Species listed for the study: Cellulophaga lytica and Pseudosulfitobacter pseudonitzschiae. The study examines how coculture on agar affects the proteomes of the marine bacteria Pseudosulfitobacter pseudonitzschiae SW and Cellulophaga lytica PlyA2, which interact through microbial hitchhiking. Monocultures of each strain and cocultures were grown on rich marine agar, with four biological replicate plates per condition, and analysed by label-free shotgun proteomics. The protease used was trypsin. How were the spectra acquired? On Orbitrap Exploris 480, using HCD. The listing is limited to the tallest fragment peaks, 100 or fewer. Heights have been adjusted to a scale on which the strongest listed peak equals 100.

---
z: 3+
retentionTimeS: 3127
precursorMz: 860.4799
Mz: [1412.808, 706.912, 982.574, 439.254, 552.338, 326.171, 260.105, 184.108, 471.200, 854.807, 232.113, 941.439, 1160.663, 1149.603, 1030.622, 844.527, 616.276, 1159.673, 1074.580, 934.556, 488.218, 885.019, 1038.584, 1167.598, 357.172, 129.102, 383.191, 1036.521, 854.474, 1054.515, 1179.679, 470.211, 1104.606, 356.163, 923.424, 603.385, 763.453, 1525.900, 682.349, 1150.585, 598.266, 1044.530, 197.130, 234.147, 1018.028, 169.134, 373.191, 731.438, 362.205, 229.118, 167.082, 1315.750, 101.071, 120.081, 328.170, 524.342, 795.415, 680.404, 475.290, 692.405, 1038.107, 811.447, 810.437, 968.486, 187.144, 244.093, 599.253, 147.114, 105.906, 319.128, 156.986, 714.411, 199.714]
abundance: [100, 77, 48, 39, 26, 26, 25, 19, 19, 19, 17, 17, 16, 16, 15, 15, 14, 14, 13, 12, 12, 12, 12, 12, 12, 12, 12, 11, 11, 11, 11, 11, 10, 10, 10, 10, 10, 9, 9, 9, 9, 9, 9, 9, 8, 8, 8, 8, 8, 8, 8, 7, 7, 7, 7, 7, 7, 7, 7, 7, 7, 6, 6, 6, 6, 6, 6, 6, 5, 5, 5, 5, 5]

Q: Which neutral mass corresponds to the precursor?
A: From (m/z − 1.00728) × 3 we get 2578.418 Da.

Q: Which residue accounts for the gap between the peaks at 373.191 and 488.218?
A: Gap 115.027: aspartate (D), residue mass 115.027.

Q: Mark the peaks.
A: y1 +K 147.114, y2 +S 234.147, y3 +Q 362.205, y4 +L 475.290, y5 +K 603.385, y6 +Q 731.438, y7 +L 844.527, y9 +SV 1030.622, y10 +E 1159.673, y12 +GV 1315.750, y13 +P 1412.808, y13^2 706.912, y14 +L 1525.900, y14^2 763.453, y18^2 982.574, y21^2 +IDQ 1160.663, b2 +QM 260.105, b3 +I 373.191, b4 +D 488.218, b5 +Q 616.276, b8 +PVE 941.439, b9 +L 1054.515, b10 +L 1167.598, y1-H2O 129.102, y6-NH3 714.411, y19-NH3^2 1038.107, b3-NH3 356.163, b4-H2O 470.211, b4-NH3 471.200, b5-H2O 598.266, b5-NH3 599.253, b8-H2O 923.424, b9-H2O 1036.521, b10-H2O 1149.603, b10-NH3 1150.585, a1 101.071, a2 232.113, precursor-H2O^3 854.474, precursor-NH3^3 854.807, int(PV-CO) 169.134, int(PV) 197.130, int(ID) 229.118, int(DQ) 244.093, int(PVE) 326.171, int(PGVE) 383.191, int(PVEL) 439.254, int(PVELL) 552.338

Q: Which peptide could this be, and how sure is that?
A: QMIDQPVELLPGVESVLQKLQSK (prob. 0.99)

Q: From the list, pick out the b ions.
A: b2, b3, b4, b5, b8, b9 and b10.

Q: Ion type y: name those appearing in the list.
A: y1, y2, y3, y4, y5, y6, y7, y9, y10, y12, y13, y14, y18 and y21.